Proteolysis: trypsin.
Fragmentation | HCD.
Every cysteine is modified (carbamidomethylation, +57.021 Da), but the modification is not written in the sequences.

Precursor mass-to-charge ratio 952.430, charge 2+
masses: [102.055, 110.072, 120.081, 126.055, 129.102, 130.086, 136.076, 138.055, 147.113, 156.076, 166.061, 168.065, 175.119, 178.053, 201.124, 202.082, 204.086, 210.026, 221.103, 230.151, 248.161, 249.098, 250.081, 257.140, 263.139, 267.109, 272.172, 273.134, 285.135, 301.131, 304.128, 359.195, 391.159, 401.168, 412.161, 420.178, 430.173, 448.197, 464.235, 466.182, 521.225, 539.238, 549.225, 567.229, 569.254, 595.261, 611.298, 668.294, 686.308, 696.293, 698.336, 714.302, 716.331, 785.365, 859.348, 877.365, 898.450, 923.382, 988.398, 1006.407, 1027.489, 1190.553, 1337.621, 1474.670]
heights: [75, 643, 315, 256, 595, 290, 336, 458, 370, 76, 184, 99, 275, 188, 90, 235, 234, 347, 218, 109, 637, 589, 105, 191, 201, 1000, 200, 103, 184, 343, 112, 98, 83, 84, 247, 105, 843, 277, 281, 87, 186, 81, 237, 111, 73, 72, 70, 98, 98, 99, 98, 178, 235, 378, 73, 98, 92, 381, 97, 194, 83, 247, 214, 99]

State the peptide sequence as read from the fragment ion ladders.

The precursor appears at m/z 952.430 with charge 2+; its neutral mass is 1902.845 Da.

Here is the y series, read from the C-terminus and starting from water plus a proton (19.018):
y1 147.113: +128.095 = K
y2 248.161: +101.048 = T
y4 464.235: +216.074 = a mass that would fit D + T, or E + S
y5 611.298: +147.063 = F
y6 698.336: +87.038 = S
y7 785.365: +87.029 = S
y8 898.450: +113.085 = L/I
y9 1027.489: +129.039 = E
y10 1190.553: +163.064 = Y
y11 1337.621: +147.068 = F
y12 1474.670: +137.049 = H
Remainder from the last y ion to MH+: 429.18 = a gap, not read here

b series read N-terminus first; origin at a proton (1.007):
b2 267.109: +266.102 = a mass that would fit E + H
b3 430.173: +163.064 = Y
b4 567.229: +137.056 = H
b5 714.302: +147.073 = F
b6 877.365: +163.063 = Y
b7 1006.407: +129.042 = E

These steps get as far as <gap 266.102>YHFYELSSF<gap 216.074>TK, leaving the gaps open. L = Leu or Ile.

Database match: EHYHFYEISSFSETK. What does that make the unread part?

266.102: EH, 266.102 by calculation
216.074: SE, 216.075 by calculation
Total: 1902.842 Da calculated, 1902.845 Da from the precursor.

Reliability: 99%
Fragment annotation:
- 102.055: a1
- 110.072: imm. H
- 120.081: imm. F
- 129.102: y1-H2O
- 130.086: y1-NH3
- 136.076: imm. Y
- 147.113: y1
- 201.124: int IS
- 230.151: y2-H2O
- 248.161: y2
- 249.098: b2-H2O
- 257.140: int HF-CO
- 267.109: b2
- 273.134: int HY-CO
- 285.135: int HF
- 301.131: int HY
- 359.195: y3-H2O
- 412.161: b3-H2O
- 430.173: b3
- 448.197: int YHF
- 464.235: y4
- 539.238: a4
- 549.225: b4-H2O
- 567.229: b4
- 611.298: y5
- 686.308: a5
- 696.293: b5-H2O
- 698.336: y6
- 714.302: b5
- 785.365: y7
- 859.348: b6-H2O
- 877.365: b6
- 898.450: y8
- 988.398: b7-H2O
- 1006.407: b7
- 1027.489: y9
- 1190.553: y10
- 1337.621: y11
- 1474.670: y12